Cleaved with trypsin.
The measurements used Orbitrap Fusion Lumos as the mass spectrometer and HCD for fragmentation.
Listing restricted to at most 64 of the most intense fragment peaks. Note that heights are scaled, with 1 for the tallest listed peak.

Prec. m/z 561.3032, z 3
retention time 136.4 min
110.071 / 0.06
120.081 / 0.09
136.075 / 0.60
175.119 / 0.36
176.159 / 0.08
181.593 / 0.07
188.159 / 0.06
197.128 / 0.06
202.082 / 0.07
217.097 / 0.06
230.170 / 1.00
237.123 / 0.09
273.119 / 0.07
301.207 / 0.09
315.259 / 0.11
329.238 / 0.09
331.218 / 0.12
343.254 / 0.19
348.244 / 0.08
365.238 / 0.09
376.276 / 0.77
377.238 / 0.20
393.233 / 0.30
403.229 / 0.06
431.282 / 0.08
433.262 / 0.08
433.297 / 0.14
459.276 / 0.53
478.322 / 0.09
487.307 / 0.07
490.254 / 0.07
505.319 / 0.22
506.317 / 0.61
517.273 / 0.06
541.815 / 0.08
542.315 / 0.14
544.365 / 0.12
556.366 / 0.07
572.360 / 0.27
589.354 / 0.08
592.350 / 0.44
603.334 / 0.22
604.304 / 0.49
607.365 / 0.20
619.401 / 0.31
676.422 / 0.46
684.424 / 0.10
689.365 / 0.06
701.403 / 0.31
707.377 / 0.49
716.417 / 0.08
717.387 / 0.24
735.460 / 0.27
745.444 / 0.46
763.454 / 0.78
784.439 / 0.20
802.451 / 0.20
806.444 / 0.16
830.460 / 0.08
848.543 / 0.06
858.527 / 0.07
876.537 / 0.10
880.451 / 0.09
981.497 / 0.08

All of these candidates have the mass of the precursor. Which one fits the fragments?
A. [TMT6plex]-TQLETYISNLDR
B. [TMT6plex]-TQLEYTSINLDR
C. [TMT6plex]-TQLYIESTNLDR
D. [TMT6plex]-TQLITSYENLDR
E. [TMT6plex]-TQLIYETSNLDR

A

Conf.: 99%
What each peak is:
m/z 136.075: immonium Y
m/z 175.119: y1
m/z 230.170: intact tag
m/z 273.119: y2-NH3
m/z 331.218: b1
m/z 403.229: y3
m/z 431.282: a2
m/z 459.276: b2
m/z 517.273: y4
m/z 544.365: a3
m/z 572.360: b3
m/z 604.304: y5
m/z 701.403: b4
m/z 717.387: y6
m/z 784.439: b5-H2O
m/z 802.451: b5
m/z 880.451: y7
m/z 981.497: y8